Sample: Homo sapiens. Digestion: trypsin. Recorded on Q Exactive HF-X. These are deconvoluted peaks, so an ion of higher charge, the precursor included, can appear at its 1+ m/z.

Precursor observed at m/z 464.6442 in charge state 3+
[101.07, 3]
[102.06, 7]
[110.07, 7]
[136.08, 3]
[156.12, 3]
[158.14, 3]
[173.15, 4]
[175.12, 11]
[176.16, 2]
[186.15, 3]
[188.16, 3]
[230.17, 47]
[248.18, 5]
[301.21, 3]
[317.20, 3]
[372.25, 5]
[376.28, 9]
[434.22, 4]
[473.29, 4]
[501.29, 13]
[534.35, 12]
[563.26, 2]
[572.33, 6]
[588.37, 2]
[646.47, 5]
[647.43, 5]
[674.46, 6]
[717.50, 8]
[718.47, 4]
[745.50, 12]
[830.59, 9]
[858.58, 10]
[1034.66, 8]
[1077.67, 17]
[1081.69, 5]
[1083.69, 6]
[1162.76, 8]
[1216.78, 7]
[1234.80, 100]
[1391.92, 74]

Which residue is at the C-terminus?
Lysine [K].

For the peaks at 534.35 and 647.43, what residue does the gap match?
Observed 113.08, residue mass 113.08, matched to leucine or isoleucine (L/I).

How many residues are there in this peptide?
Residues: 7.

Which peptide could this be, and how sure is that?
[TMT6plex]-SK[TMT6plex]AIASK[TMT6plex]
Confidence: 99%

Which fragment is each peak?
230.17 intact tag
317.20 b1
376.28 y1
534.35 y3
646.47 a2
647.43 y4
674.46 b2
717.50 a3
718.47 y5
745.50 b3
830.59 a4
858.58 b4
1391.92 parent

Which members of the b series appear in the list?
b1, b2, b3 and b4.